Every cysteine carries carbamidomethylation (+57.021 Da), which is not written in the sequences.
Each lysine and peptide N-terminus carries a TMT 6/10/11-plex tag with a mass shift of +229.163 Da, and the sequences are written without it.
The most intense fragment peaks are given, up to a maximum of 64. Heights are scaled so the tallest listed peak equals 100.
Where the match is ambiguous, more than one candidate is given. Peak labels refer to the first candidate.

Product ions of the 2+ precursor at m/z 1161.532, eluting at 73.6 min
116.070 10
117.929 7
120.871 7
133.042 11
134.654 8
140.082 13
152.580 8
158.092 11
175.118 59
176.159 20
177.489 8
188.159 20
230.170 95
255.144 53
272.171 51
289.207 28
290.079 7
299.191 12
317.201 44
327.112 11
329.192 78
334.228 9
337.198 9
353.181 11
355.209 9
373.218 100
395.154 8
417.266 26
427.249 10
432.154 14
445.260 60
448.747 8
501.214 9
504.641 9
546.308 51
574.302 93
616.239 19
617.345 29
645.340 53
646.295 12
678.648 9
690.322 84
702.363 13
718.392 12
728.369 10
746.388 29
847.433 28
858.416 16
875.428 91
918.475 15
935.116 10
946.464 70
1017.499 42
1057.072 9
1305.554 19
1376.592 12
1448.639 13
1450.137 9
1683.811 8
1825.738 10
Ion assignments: 175.118: y(1) +R, 272.171: y(2) +P, 373.218: y(3) +T, 690.322: y(6) +MAD, 1305.554: y(12), 1376.592: y(13) +A, 317.201: b(1) +S, 445.260: b(2) +Q, 574.302: b(3) +E, 645.340: b(4) +A, 746.388: b(5) +T, 875.428: b(6) +E, 946.464: b(7) +A, 1017.499: b(8) +A, 158.092: y(1)-NH3, 255.144: y(2)-NH3, 355.209: y(3)-H2O, 427.249: b(2)-H2O, 728.369: b(5)-H2O, 289.207: a(1), 417.266: a(2), 546.308: a(3), 617.345: a(4), 718.392: a(5), 847.433: a(6), 918.475: a(7), 432.154: int CVGD, 501.214: int PSCVG, 616.239: int PSCVGD, 133.042: imm C(cam), 230.170: intact tag
Candidates, best first: {"SQEATEAAPSCVGDMADTPR": 0.99}
PTMs: only the fixed ones
Molecular formula: C90[13C]4H153N26[15N]O37S2
Calculated monoisotopic mass: 2321.0467 Da
Share of listed intensity explained: 77%
Backbone bonds with an ion: 12 of 19
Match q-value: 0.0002
Taxon: Homo sapiens
Neutral mass: 2321.049 Da
Residues whose order the peaks leave open: P9-D14, M15-D17

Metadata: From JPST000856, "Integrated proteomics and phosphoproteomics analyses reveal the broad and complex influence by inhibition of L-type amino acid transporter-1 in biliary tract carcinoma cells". Taxon: Homo sapiens. The sample: strain: KKU-100; material: biliary tract cancer cells; extract: whole proteome. Digested with trypsin. What were the spectra measured on? Q Exactive.